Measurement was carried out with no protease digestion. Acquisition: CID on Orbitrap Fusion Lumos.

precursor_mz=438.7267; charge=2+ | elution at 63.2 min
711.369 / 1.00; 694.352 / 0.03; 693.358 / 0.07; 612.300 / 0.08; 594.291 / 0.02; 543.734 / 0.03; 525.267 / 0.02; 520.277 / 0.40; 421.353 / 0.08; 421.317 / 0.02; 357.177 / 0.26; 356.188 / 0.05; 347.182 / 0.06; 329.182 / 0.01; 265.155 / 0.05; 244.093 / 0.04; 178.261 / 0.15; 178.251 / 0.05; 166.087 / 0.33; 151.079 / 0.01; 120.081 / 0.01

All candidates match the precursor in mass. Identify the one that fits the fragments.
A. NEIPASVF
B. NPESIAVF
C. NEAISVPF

Answer A: NEIPASVF. Match counts for b and y ions: 8 for A, 4 for B and 3 for C.

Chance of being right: 99%
Peak assignments: {"imm. F": 120.081, "y1": 166.087, "b2": 244.093, "y2": 265.155, "a3": 329.182, "b3": 357.177, "y5": 520.277, "b5": 525.267, "b6-H2O": 594.291, "b6": 612.300, "b7-H2O": 693.358, "b7": 711.369}